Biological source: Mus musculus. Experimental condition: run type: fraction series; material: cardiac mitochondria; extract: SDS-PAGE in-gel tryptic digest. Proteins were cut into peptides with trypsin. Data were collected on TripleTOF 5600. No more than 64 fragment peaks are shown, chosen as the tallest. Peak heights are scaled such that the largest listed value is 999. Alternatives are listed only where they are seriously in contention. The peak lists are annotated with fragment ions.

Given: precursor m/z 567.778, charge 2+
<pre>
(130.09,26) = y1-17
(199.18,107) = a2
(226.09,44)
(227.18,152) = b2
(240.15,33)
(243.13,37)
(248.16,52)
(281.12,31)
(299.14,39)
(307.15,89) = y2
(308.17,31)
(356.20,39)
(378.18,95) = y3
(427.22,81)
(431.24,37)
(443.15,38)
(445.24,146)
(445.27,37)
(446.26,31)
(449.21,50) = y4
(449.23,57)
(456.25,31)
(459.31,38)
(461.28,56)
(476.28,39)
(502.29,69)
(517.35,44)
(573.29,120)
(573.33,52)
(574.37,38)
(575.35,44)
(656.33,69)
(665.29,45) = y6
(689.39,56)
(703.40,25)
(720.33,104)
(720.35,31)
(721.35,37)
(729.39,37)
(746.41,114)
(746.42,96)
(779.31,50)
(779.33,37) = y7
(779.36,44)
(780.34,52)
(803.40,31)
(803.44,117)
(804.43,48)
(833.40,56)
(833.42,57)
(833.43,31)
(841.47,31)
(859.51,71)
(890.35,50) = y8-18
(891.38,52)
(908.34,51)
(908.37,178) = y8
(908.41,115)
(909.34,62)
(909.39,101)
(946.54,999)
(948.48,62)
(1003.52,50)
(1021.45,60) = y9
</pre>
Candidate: LIENTDAAC[Carbamidomethyl]K
Est. probability: 99%
Elemental formula: C46H79N13O18S
Matched intensity: 18%
Cleavages seen: 7 of 9
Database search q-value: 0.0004
Observed mass: 1133.541 Da